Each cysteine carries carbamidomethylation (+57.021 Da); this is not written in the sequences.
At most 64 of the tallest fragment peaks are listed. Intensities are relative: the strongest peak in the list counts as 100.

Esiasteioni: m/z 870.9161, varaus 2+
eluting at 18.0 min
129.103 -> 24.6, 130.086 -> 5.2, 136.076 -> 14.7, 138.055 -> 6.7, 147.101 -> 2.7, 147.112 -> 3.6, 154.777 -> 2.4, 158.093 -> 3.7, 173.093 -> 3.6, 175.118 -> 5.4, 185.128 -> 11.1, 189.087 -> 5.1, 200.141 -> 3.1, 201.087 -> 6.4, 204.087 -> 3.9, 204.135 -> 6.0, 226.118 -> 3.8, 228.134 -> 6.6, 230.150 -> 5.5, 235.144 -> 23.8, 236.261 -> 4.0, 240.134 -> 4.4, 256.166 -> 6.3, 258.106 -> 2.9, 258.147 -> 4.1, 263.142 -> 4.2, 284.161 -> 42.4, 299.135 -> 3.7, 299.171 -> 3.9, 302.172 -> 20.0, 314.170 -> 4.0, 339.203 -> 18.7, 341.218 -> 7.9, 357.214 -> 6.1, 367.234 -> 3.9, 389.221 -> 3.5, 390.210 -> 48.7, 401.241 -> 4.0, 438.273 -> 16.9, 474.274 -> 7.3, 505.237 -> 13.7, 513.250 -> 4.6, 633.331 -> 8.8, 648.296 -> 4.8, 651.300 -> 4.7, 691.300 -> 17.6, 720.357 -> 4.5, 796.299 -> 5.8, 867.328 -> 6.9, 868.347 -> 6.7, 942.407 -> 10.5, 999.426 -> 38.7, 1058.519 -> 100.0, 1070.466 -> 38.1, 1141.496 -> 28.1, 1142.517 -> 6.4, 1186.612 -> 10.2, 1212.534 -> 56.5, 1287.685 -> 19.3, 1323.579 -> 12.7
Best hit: TSIVQAAAGGGHGGGGGSN[Deamidated]GK (favoured, 75%)
Peak assignments: {"1212.534": "y16", "284.161": "b3-H2O", "999.426": "y13", "1070.466": "y14", "1141.496": "y15", "129.103": "y1-H2O", "302.172": "b3", "691.300": "y9", "1323.579": "y17-NH3", "942.407": "y12", "341.218": "internal IVQ", "868.347": "y11-NH3", "204.135": "y2", "130.086": "y1-NH3", "189.087": "b2", "401.241": "b4", "299.171": "internal VQA", "147.112": "y1"}

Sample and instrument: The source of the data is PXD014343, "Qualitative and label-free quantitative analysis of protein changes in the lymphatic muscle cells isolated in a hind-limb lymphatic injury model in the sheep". The analysed material came from Ovis aries. Sample details: material: primary lymphatic muscle cells (cultured); medium: DMEM high glucose with 10% fetal bovine serum; pooling: cells pooled from three sheep by leg of origin. The proteins were cleaved with trypsin. The instrument in this experiment was Q Exactive.